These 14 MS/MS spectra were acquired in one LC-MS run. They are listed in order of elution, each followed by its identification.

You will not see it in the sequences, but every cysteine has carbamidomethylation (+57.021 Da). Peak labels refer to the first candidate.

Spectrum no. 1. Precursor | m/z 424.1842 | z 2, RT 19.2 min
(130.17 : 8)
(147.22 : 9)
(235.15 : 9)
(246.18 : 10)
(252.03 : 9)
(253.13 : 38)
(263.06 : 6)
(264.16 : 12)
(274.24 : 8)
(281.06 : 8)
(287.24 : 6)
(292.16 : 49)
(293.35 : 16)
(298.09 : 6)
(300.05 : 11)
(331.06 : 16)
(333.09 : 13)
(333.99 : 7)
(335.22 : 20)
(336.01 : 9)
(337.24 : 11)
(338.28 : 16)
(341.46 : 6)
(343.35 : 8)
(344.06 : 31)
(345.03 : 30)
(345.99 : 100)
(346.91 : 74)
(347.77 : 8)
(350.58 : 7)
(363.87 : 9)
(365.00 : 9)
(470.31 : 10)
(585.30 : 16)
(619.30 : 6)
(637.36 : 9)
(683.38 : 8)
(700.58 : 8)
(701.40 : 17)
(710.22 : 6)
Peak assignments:
  147.22 y1 +K
  246.18 y2 +V
  333.09 y3 +S
  470.31 y4 +H
  585.30 y5 +D
  350.58 y6(2+) +D
  263.06 b2 +M[+15.9949]D
  701.40 b6
  130.17 y1-17
  235.15 a2
  683.38 b6-18 or y6-17
Ranked matches:
#1 M[+15.9949]DDHSVK (confidence 99%)
Share of listed intensity explained: 17%
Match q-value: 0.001
Protein match: Glutamate dehydrogenase (B9G79_14870, A0A1Z3NB90)
Protein's organism: Bdellovibrio bacteriovorus

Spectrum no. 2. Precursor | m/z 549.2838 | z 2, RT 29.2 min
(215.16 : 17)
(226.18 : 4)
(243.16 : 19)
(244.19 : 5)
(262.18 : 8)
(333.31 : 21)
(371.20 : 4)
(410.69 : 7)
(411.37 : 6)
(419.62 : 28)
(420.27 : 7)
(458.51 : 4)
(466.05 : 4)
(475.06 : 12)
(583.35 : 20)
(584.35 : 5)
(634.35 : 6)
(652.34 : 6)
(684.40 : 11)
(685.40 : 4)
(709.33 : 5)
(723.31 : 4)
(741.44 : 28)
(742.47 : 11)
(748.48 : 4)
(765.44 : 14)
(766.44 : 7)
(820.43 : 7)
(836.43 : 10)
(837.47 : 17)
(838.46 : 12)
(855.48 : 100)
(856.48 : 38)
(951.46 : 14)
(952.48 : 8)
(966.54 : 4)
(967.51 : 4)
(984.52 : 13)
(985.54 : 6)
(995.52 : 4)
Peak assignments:
  262.18 y2 +DK
  333.31 y3 +A
  583.35 y5 +HI
  684.40 y6 +T
  741.44 y7 +G
  371.20 y7(2+)
  855.48 y8 +N
  984.52 y9 +E
  243.16 b2 +IE
  652.34 b6
  765.44 b7 +I
  836.43 b8 +A
  951.46 b9 +D
  837.47 y8-18
  966.54 y9-18
  967.51 y9-17
  226.18 b2-17
  634.35 b6-18
  748.48 b7-17
  215.16 a2
  584.35 y5 isotope
  685.40 y6 isotope
  742.47 y7 isotope
  766.44 b7 isotope
  856.48 y8 isotope
  952.48 b9 isotope
  985.54 y9 isotope
Ranked matches:
#1 IENGTHIADK (confidence 99%)
Share of listed intensity explained: 79%
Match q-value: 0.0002
Protein match: Chemotaxis protein (B9G79_15120, A0A1Z3NDL8)
Protein's organism: Bdellovibrio bacteriovorus

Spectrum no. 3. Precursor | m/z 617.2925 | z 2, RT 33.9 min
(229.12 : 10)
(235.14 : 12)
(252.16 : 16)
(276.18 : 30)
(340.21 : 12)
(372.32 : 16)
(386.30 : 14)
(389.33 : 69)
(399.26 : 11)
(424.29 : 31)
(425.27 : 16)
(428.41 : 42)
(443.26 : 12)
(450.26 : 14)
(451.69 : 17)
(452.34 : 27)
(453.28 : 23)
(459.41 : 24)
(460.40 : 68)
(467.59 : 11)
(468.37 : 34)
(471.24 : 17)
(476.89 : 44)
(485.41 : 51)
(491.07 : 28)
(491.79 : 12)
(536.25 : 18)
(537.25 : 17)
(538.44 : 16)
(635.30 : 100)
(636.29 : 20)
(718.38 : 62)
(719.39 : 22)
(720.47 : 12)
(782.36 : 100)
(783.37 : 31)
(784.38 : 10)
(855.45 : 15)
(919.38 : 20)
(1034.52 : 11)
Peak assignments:
  450.26 y3 +M[+15.9949]QR
  635.30 y5 +GQ
  782.36 y6 +F
  919.38 y7 +H
  460.40 y7(2+)
  452.34 b4
  424.29 a4
  636.29 y5 isotope
  783.37 y6 isotope
Ranked matches:
#1 SLNHFGQM[+15.9949]QR (confidence 90%)
Share of listed intensity explained: 37%
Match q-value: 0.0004
Protein match: Isovaleryl-CoA dehydrogenase (B9G79_12750, A0A1Z3NA68)
Protein's organism: Bdellovibrio bacteriovorus

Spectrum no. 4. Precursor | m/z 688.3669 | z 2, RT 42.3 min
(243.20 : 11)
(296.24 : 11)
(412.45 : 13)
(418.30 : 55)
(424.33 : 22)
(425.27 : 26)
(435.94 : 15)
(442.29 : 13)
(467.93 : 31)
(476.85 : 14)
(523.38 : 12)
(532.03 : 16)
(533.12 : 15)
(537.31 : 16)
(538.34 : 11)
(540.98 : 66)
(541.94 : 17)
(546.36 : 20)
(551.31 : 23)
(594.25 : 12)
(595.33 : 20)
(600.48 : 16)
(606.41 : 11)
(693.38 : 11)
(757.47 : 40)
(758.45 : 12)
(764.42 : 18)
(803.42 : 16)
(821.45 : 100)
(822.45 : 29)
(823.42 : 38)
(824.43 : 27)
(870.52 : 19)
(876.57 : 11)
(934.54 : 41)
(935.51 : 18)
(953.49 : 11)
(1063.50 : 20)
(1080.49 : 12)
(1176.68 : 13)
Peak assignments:
  418.30 y4
  546.36 y5 +K
  693.38 y6 +M[+15.9949]
  764.42 y7 +A
  821.45 y8 +G
  934.54 y9 +L
  467.93 y9(2+)
  1063.50 y10 +E
  1176.68 y11 +L
  442.29 b4
  803.42 y8-18
  296.24 b3-17
  424.33 b4-18
  425.27 b4-17
  537.31 b5-18
  594.25 b6-18
  595.33 b6-17
  822.45 y8 isotope
  935.51 y9 isotope
Ranked matches:
#1 QALELGAM[+15.9949]KPSSK (confidence 99%)
Share of listed intensity explained: 55%
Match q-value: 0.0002
Protein match: Long-chain-fatty-acid--CoA ligase (fadD, Q6MM42)
Protein's organism: Bdellovibrio bacteriovorus

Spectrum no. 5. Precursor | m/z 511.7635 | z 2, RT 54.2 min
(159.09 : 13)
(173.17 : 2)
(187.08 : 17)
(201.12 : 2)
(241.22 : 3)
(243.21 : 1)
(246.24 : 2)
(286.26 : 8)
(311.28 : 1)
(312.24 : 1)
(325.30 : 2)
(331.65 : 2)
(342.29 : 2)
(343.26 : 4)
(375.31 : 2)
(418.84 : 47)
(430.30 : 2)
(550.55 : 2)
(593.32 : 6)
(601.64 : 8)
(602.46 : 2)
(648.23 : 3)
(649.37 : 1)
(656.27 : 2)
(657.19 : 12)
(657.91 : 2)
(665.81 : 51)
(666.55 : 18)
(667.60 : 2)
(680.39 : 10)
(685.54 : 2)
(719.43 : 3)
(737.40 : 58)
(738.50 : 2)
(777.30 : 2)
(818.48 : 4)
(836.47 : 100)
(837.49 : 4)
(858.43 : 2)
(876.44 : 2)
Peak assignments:
  246.24 y2 +VK
  375.31 y3 +E
  593.32 y5 +SM
  680.39 y6 +S
  737.40 y7 +G
  836.47 y8 +V
  418.84 y8(2+)
  187.08 b2 +SV
  286.26 b3 +V
  343.26 b4 +G
  430.30 b5 +S
  648.23 b7 +SM
  777.30 b8 +E
  876.44 b9 +V
  719.43 y7-18
  818.48 y8-18
  858.43 b9-18
  159.09 a2
  649.37 b7 isotope
  738.50 y7 isotope
  837.49 y8 isotope
Ranked matches:
#1 SVVGSSMEVK (confidence 99%)
Share of listed intensity explained: 71%
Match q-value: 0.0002
Protein match: Deoxyribose-phosphate aldolase (deoC, Q6MGR8)
Protein's organism: Bdellovibrio bacteriovorus

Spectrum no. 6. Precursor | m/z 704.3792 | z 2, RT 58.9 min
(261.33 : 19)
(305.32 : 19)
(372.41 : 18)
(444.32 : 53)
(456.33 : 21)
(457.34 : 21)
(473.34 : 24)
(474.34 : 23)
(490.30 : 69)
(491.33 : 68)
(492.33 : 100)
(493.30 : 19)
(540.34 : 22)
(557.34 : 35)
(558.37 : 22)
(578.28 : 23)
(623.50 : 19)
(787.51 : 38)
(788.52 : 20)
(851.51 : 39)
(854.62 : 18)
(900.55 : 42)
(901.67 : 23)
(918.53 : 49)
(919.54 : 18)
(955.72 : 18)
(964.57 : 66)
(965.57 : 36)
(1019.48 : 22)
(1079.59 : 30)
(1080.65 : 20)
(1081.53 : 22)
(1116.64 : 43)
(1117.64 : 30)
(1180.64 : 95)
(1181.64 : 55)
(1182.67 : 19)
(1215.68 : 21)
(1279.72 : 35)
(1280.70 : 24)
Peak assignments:
  261.33 y2 +NK
  490.30 y4 +TQ
  851.51 y7 +M[+15.9949]TL
  964.57 y8 +L
  1079.59 y9 +D
  1180.64 y10 +T
  1279.72 y11 +V
  444.32 b4
  557.34 b5 +L
  918.53 b8 +M[+15.9949]TL
  1019.48 b9 +T
  473.34 y4-17
  540.34 b5-17
  787.51 b7-18
  900.55 b8-18
  788.52 b7-18 isotope
  901.67 b8-18 isotope
  919.54 b8 isotope
  965.57 y8 isotope
  1080.65 y9 isotope
  1181.64 y10 isotope
  1280.70 y11 isotope
Ranked matches:
#1 KVTDLM[+15.9949]TLTQNK (confidence 99%)
Share of listed intensity explained: 61%
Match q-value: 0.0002
Protein match: Chromosome partition protein Smc (B9G79_17490, A0A1Z3NCN8)
Protein's organism: Bdellovibrio bacteriovorus

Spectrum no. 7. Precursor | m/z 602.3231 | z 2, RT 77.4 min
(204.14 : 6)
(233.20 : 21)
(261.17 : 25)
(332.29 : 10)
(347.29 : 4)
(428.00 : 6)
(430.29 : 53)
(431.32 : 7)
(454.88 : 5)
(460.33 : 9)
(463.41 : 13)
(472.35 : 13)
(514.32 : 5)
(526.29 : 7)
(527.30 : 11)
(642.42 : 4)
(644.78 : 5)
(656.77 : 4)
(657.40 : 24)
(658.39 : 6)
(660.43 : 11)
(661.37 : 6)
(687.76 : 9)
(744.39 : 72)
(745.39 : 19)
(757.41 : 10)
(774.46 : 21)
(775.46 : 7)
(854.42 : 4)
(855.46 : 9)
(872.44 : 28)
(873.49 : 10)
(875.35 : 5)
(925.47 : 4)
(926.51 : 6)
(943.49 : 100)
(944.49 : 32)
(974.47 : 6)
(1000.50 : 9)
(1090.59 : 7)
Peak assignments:
  204.14 y2 +GK
  430.29 y4 +PE
  657.40 y6 +LN
  744.39 y7 +S
  872.44 y8 +Q
  943.49 y9 +A
  472.35 y9(2+)
  1090.59 y10 +F
  261.17 b2 +IF
  332.29 b3 +A
  460.33 b4 +Q
  660.43 b6 +SL
  774.46 b7 +N
  1000.50 b9 +PE
  526.29 y5-18
  527.30 y5-17
  855.46 y8-17
  925.47 y9-18
  926.51 y9-17
  463.41 y9-18(2+)
  642.42 b6-18
  757.41 b7-17
  233.20 a2
  431.32 y4 isotope
  658.39 y6 isotope
  661.37 b6 isotope
  745.39 y7 isotope
  775.46 b7 isotope
  873.49 y8 isotope
  944.49 y9 isotope
Ranked matches:
#1 IFAQSLNPEGK (confidence 99%)
Share of listed intensity explained: 91%
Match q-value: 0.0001
Protein match: Isoleucine--tRNA ligase (ileS, Q6MKX0)
Protein's organism: Bdellovibrio bacteriovorus

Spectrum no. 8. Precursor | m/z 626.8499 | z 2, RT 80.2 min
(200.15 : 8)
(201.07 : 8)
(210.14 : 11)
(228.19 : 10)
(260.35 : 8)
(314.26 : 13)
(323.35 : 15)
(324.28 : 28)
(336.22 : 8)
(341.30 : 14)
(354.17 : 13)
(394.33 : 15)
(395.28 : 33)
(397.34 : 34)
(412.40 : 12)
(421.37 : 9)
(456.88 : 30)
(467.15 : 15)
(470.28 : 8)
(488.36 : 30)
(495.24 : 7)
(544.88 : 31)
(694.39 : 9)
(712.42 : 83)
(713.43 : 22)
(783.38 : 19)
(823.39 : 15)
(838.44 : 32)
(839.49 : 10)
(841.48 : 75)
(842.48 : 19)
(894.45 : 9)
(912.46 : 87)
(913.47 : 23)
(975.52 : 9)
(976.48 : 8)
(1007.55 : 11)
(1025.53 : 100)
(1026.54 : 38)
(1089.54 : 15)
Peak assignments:
  260.35 y2 +LK
  397.34 y3 +H
  712.42 y6 +VTD
  841.48 y7 +E
  421.37 y7(2+)
  912.46 y8 +A
  456.88 y8(2+)
  1025.53 y9 +L
  228.19 b2 +QV
  341.30 b3 +L
  412.40 b4 +A
  495.24 y4-17
  694.39 y6-18
  823.39 y7-18
  894.45 y8-18
  1007.55 y9-18
  210.14 b2-18
  323.35 b3-18
  324.28 b3-17
  394.33 b4-18
  395.28 b4-17
  838.44 b8-18
  975.52 b9-18
  1089.54 b10-17
  200.15 a2
  713.43 y6 isotope
  842.48 y7 isotope
  913.47 y8 isotope
  1026.54 y9 isotope
Ranked matches:
#1 QVLAEVTDHLK (confidence 99%)
Share of listed intensity explained: 83%
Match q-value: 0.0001
Protein match: Alanine--tRNA ligase (alaS, P61698)
Protein's organism: Bdellovibrio bacteriovorus

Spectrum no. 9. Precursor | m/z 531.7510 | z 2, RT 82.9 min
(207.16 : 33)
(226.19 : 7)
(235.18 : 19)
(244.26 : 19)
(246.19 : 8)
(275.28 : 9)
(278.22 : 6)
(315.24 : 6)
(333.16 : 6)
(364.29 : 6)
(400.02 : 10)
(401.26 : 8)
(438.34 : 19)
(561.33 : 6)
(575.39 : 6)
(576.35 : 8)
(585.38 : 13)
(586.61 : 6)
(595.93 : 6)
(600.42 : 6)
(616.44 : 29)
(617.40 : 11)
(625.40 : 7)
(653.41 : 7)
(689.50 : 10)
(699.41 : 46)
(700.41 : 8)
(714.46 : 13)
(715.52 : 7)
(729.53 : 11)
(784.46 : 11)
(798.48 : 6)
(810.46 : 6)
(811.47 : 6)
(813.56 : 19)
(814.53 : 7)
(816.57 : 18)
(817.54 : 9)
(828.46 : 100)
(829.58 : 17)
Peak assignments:
  275.28 y3 +AGK
  438.34 y4 +Y
  585.38 y5 +F
  699.41 y6 +N
  828.46 y7 +E
  235.18 b2 +SF
  364.29 b3 +E
  625.40 b5 +NF
  810.46 y7-18
  207.16 a2
  700.41 y6 isotope
  829.58 y7 isotope
Ranked matches:
#1 SFENFYAGK (confidence 99%)
Share of listed intensity explained: 51%
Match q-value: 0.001
Protein match: Lipoate-protein ligase A (lplA, P60809)
Protein's organism: Bdellovibrio bacteriovorus

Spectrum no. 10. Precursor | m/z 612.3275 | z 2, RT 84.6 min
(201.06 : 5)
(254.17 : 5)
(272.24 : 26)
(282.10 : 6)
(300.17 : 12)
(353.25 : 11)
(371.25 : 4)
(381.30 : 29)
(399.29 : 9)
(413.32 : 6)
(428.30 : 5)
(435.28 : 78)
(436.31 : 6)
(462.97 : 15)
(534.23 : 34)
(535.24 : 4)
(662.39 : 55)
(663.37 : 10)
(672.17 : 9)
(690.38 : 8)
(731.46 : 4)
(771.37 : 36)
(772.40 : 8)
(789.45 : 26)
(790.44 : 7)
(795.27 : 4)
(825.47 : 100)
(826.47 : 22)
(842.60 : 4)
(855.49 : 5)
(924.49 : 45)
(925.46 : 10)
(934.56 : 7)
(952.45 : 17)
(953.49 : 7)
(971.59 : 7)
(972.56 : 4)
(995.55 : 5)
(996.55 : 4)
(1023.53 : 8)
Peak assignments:
  272.24 y2 +PR
  435.28 y3 +Y
  534.23 y4 +V
  662.39 y5 +Q
  825.47 y6 +Y
  413.32 y6(2+)
  924.49 y7 +V
  462.97 y7(2+)
  1023.53 y8 +V
  201.06 b2 +EA
  300.17 b3 +V
  399.29 b4 +V
  690.38 b6 +YQ
  789.45 b7 +V
  952.45 b8 +Y
  254.17 y2-18
  282.10 b3-18
  381.30 b4-18
  771.37 b7-18
  934.56 b8-18
  371.25 a4
  436.31 y3 isotope
  535.24 y4 isotope
  663.37 y5 isotope
  790.44 b7 isotope
  826.47 y6 isotope
  925.46 y7 isotope
  953.49 b8 isotope
Ranked matches:
#1 EAVVYQVYPR (confidence 99%)
Share of listed intensity explained: 89%
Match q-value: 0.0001
Protein match: Alpha-amylase (B9G79_07785, A0A1Z3N7P8)
Protein's organism: Bdellovibrio bacteriovorus

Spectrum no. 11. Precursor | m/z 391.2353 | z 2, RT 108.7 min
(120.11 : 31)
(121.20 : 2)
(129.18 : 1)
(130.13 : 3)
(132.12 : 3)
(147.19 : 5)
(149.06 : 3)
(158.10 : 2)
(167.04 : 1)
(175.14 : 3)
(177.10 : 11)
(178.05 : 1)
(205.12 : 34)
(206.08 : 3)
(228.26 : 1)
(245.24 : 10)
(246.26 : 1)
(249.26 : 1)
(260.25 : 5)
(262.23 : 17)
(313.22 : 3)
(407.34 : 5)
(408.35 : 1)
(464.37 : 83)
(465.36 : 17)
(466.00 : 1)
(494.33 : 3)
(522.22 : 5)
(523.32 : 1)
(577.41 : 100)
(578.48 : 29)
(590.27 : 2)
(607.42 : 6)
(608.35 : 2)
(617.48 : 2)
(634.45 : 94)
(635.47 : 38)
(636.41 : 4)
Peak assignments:
  147.19 y1 +K
  260.25 y2 +I
  407.34 y3 +F
  464.37 y4 +G
  577.41 y5 +L
  634.45 y6 +G
  205.12 b2 +FG
  522.22 b5 +LGF
  130.13 y1-17
  177.10 a2
  494.33 a5
  607.42 a6
  408.35 y3 isotope
  465.36 y4 isotope
  523.32 b5 isotope
  578.48 y5 isotope
Ranked matches:
#1 FGLGFIK (confidence 99%)
Share of listed intensity explained: 75%
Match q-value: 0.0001

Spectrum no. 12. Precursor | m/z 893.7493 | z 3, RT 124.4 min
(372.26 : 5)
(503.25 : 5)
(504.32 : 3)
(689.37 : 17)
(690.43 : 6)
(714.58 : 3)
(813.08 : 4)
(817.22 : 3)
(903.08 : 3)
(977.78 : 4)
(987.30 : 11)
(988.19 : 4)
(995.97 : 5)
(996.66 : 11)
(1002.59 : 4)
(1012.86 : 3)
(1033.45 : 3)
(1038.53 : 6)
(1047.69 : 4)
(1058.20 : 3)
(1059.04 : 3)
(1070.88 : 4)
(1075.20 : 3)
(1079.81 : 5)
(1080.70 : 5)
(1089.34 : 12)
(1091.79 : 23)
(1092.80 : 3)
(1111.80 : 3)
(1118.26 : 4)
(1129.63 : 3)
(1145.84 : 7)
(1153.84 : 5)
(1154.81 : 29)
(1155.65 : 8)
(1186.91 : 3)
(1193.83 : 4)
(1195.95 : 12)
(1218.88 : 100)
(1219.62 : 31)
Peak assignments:
  372.26 y3 +KPQ
  503.25 y4 +M
  689.37 y5 +W
  1038.53 y7 +YW
  996.66 y15(2+)
  1111.80 y17(2+) +ET
  1195.95 y19(2+) +PA
  903.08 b16(2+)
  995.97 b17(2+) +W
  1089.34 b18(2+) +W
  1154.81 b19(2+) +M
  1218.88 b20(2+) +K
  690.43 y5 isotope
Ranked matches:
#1 MGTPAETFKYEIGTDYWWMKPQ (confidence 90%)
Share of listed intensity explained: 58%
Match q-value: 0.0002
Protein match: Peptide ABC transporter substrate-binding protein (B9G79_16565, A0A1Z3NDN3)
Protein's organism: Bdellovibrio bacteriovorus

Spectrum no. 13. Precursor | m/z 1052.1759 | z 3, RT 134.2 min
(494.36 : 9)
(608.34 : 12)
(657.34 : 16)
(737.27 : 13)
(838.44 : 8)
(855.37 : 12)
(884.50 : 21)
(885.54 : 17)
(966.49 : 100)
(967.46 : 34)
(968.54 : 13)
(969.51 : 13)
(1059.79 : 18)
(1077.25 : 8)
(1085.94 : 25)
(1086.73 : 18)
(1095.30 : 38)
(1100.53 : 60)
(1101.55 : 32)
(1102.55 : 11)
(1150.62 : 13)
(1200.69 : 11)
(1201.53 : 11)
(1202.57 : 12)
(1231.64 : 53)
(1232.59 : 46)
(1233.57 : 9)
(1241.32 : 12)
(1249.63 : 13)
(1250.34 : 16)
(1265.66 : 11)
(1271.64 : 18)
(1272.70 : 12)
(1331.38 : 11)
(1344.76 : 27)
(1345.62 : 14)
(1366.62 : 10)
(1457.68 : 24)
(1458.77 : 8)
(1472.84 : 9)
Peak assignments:
  494.36 y4
  657.34 y5 +Y
  966.49 y8 +PLV
  1150.62 y10 +LA
  1265.66 y11 +D
  1366.62 y12 +T
  1271.64 b11
  1457.68 b13 +SV
  1059.79 b19(2+)
  1095.30 b20(2+) +A
  1249.63 b23(2+) +PLV
  1331.38 b24(2+) +Y
  967.46 y8 isotope
  1272.70 b11 isotope
  1458.77 b13 isotope
Ranked matches:
#1 ITEEDVDRELASVSDETDLAPLVYTMDK (confidence 90%)
Share of listed intensity explained: 41%
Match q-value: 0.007
Protein match: Flagellar protein FliL (fliL, Q6MNZ6)
Protein's organism: Bdellovibrio bacteriovorus

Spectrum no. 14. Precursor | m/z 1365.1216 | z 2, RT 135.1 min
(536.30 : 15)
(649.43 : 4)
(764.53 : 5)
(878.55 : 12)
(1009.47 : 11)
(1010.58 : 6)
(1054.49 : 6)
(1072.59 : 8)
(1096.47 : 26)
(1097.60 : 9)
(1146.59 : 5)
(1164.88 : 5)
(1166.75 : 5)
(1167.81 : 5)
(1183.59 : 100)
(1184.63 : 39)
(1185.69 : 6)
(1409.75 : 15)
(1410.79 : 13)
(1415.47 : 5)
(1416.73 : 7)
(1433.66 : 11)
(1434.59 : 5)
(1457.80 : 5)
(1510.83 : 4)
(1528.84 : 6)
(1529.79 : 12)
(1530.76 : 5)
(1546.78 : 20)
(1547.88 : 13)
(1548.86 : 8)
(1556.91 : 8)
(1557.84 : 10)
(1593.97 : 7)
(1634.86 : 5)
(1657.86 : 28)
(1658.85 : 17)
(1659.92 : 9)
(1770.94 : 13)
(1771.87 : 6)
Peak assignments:
  536.30 y5
  649.43 y6 +I
  764.53 y7 +D
  878.55 y8 +N
  1009.47 y9 +M
  1096.47 y10 +S
  1183.59 y11 +S
  1409.75 y13 +LI
  1556.91 y14 +M[+15.9949]
  1657.86 y15 +T
  1770.94 y16 +I
  1072.59 b10
  1433.66 b13 +TM[+15.9949]L
  1546.78 b14 +I
  1054.49 b10-18
  1416.73 b13-17
  1528.84 b14-18
  1529.79 b14-17
  1010.58 y9 isotope
  1097.60 y10 isotope
  1184.63 y11 isotope
  1410.79 y13 isotope
  1434.59 b13 isotope
  1530.76 b14-17 isotope
  1547.88 b14 isotope
  1557.84 y14 isotope
  1658.85 y15 isotope
  1771.87 y16 isotope
Ranked matches:
#1 DSAEQGQNEITM[+15.9949]LISSMNDISQSSK (confidence 99%)
Share of listed intensity explained: 86%
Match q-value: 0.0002
Protein match: Putative methyl accepting chemotaxis protein (Bd1873, Q6MLY0)
Protein's organism: Bdellovibrio bacteriovorus

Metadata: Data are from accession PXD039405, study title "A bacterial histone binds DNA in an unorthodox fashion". Experimental condition: organism: Bdellovibrio bacteriovorus; material: cells; extract: sucrose gradient top fraction (soluble cytosolic proteins); method: LTQ Orbitrap Velos, CID, 120 min stepped gradient. Digestion was done with trypsin. Dissociation method: CID. The fragment scans are low resolution (about ±0.5 m/z).